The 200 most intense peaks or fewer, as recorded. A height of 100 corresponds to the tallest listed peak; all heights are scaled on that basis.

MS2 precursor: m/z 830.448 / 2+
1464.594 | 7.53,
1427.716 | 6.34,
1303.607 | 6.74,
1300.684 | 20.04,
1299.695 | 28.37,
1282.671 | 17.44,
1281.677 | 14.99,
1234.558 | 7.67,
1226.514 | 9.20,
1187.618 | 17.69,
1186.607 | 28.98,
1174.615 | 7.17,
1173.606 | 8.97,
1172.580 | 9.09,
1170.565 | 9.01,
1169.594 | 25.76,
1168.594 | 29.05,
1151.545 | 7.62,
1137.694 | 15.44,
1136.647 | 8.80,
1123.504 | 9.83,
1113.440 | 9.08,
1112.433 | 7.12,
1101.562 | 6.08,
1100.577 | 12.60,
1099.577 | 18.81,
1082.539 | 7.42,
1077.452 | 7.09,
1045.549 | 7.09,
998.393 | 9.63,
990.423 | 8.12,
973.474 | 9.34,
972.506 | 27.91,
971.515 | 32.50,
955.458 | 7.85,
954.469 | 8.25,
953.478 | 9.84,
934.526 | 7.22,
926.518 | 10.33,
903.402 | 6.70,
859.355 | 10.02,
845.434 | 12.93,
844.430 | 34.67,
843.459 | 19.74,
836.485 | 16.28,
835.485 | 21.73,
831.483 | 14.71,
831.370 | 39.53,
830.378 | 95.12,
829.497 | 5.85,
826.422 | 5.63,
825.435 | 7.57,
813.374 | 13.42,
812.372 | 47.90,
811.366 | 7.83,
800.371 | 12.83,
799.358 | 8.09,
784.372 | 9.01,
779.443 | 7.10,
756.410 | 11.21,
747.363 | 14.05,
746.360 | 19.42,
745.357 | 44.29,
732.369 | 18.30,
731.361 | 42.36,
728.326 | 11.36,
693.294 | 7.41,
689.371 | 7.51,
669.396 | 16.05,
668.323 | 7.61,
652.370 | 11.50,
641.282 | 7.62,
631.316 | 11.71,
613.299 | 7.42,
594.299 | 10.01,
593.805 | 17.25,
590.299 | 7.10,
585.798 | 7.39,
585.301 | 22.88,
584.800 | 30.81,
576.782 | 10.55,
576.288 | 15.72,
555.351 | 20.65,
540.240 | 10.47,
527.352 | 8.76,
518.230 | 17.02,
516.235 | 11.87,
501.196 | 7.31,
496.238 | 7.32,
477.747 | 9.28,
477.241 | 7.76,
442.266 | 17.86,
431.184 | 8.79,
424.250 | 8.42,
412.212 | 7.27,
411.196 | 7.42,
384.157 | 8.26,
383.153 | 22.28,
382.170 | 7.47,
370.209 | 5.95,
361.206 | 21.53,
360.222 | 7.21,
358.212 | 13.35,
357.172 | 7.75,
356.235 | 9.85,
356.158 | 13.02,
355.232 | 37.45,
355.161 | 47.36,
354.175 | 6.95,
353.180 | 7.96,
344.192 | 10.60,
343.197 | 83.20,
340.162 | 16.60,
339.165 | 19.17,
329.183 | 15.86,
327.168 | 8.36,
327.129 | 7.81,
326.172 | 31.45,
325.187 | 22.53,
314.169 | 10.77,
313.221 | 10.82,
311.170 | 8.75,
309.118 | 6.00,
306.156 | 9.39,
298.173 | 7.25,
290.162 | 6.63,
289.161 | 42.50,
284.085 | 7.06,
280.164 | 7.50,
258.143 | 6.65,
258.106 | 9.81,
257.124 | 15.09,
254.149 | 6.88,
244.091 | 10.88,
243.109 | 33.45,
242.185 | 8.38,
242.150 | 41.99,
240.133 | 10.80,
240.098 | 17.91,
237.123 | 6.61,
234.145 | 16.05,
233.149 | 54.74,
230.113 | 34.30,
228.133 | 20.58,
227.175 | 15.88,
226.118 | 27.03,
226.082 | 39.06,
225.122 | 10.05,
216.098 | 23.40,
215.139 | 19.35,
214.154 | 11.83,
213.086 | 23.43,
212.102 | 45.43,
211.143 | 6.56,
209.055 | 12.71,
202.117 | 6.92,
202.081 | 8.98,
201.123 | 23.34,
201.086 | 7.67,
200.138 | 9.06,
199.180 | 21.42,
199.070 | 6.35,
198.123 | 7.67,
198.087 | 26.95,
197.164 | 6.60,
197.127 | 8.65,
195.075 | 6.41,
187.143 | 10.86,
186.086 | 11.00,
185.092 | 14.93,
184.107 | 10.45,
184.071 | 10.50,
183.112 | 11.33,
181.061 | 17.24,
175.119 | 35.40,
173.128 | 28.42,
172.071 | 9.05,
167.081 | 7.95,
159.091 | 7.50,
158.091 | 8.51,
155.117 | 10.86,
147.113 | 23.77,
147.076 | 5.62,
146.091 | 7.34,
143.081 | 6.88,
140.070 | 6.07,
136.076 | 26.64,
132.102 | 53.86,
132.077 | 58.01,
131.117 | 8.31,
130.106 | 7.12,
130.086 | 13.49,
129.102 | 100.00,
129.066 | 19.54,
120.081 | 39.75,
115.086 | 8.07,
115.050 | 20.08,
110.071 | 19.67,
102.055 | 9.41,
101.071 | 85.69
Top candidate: KLAELNSSQQSIQTL
Probability correct: 0.99
Modified residues: none
Elemental formula: C70H122N20O26
Calculated mass: 1658.8839 Da
Explained intensity: 25%
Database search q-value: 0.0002
Specificity: one end was not made by the enzyme
Peak labels: immonium Q = 101.071, immonium E = 102.055, y1 = 132.102, y2-H2O = 215.139, y2 = 233.149, b2 = 242.185, QSI-H2O internal = 311.170, b3 = 313.221, LAE internal = 314.169, QSI internal = 329.183, y3-H2O = 343.197, y3 = 361.206, b7-NH3^2+ = 370.209, b4-H2O = 424.250, b4 = 442.266, b9-NH3^2+ = 477.747, a5 = 527.352, b5 = 555.351, b11-H2O^2+ = 584.800, b11-H2O^2+ 13C = 585.301, b11-H2O^2+ 13C2 = 585.798, b11^2+ = 593.805, b6-NH3 = 652.370, b6 = 669.396, b8-H2O = 825.435, b8-NH3 = 826.422, b8 = 843.459, b9 = 971.515, b10-NH3 = 1082.539, b10 = 1099.577, b10 13C = 1100.577, b11-H2O = 1168.594, b11-H2O 13C = 1169.594, b11 = 1186.607, b11 13C = 1187.618, b12-H2O = 1281.677, b12-NH3 = 1282.671, b12 = 1299.695

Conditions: The specimen is from Drosophila melanogaster. Digested with trypsin. Spectra from Q Exactive, fragmentation method HCD.